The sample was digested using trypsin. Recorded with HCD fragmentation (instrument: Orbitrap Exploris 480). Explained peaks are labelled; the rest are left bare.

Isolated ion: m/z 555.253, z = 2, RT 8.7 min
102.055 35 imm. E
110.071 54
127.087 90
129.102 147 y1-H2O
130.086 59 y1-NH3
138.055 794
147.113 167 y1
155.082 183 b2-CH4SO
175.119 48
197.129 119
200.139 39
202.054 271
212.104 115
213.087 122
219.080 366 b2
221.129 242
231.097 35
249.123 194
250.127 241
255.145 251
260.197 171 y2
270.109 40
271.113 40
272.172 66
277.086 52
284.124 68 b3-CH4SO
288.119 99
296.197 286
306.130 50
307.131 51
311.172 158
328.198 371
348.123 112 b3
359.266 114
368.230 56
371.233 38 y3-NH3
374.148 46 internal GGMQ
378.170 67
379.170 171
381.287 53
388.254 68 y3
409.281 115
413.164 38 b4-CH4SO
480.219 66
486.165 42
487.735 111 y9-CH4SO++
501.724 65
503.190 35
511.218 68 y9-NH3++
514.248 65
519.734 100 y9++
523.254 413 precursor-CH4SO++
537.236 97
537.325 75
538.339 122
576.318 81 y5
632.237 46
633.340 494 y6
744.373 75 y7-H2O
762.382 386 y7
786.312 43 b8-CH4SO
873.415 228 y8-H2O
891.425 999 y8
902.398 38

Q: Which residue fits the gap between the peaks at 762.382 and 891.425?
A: The residue mass of glutamate (E) is 129.043, which matches the gap of 129.043.

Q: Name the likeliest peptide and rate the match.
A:
  AM[Oxidation]EEGGMQIK - 0.99

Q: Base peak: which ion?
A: The signal at m/z 891.425 is annotated y8: the last 8 residues (EEGGMQIK), charge 1+.

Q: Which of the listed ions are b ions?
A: b2 and b3.